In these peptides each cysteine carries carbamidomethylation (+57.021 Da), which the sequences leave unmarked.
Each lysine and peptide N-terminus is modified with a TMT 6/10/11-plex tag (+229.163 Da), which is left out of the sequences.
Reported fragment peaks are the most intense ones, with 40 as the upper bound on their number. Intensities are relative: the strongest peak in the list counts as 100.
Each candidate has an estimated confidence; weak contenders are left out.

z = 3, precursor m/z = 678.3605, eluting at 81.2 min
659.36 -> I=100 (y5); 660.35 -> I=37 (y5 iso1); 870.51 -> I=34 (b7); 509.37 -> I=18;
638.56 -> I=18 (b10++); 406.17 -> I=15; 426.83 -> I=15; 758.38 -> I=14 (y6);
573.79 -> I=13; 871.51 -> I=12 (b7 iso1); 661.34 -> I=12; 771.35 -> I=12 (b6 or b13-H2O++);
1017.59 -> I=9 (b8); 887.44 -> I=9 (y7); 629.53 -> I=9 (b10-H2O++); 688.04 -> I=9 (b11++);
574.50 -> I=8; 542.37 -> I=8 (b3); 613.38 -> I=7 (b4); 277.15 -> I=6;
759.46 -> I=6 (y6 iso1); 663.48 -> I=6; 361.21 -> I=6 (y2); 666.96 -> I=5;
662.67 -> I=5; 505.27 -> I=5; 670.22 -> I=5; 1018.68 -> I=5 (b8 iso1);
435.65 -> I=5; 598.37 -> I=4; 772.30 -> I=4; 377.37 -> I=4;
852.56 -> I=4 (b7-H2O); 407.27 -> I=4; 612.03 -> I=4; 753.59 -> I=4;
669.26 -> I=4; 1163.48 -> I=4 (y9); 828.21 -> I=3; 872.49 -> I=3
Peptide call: QIAAGTVFEEVPSNWR
Certainty: 99%
Close rivals: none
Molecular formula: C89[13C]4H142N23[15N]O27 | Mass error: +0.8 ppm | Bonds covered: 8 of 15 | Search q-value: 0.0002 | Protein's organism: Synechococcus elongatus

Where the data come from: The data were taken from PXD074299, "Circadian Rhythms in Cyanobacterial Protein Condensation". The material is from Synechococcus elongatus PCC 7942 = FACHB-805. The enzyme used for digestion was trypsin. Instrument and fragmentation method: Orbitrap Fusion Lumos, CID. MS2 resolution: low (0.5 m/z tolerance).